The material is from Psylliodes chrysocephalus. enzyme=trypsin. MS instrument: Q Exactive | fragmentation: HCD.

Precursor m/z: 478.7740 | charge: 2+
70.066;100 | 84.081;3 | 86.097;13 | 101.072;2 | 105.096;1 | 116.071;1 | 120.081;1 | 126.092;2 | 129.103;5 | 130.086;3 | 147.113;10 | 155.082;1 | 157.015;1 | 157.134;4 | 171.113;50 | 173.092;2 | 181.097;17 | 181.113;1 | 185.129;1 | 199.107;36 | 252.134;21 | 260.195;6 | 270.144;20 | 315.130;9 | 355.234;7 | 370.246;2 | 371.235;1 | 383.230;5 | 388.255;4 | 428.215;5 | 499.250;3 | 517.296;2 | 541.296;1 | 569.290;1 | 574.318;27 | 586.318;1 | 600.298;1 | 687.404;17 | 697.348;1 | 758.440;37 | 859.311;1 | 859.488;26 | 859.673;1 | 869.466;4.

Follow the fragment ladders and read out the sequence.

The precursor ion (m/z 478.7740, charge 2+) has a neutral mass of 955.533 Da.

Take water plus a proton (19.018) as the start and read the y series from the C-terminus:
y1 147.113: +128.095 = K
y2 260.195: +113.082 = L/I
y3 388.255: +128.060 = Q
y4 517.296: +129.041 = E
y5 574.318: +57.022 = G
y6 687.404: +113.086 = L/I
y7 758.440: +71.036 = A
y8 859.488: +101.048 = T
MH+ minus the last y ion: 97.05 = P

The b series goes from the N-terminus, and its starting value is a proton (1.007):
b2 199.107: +198.100 = a gap that fits P + T (order open)
b3 270.144: +71.037 = A
b4 383.230: +113.086 = L/I
b(n) 569.290: +186.060 = a gap that fits W, or A + D, or E + G (order open)
b(n) 697.348: +128.058 = Q
What is left from the last b ion to MH+ less water: 241.18 = a gap that fits K + L/I (order open)

The sequence assigned to this spectrum is PTAIGEQIK, and its computed mass is 955.534 Da. Telling L from I takes more than these masses.

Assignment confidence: confident
Peak labels:
70.066	imm. P
171.113	a2
758.440	y7
199.107	b2
574.318	y5
859.488	y8
252.134	b3-H2O
270.144	b3
181.097	b2-H2O
687.404	y6
86.097	imm. L/I
147.113	y1
315.130	int GEQ
355.234	a4
260.195	y2
383.230	b4
129.103	y1-H2O
428.215	int IGEQ
157.134	int AI-CO
388.255	y3
130.086	y1-NH3
84.081	imm. K-NH3
370.246	y3-H2O
101.072	imm. Q
517.296	y4
173.092	int TA
697.348	b7
569.290	b6
155.082	int TA-H2O
541.296	a6
185.129	int AI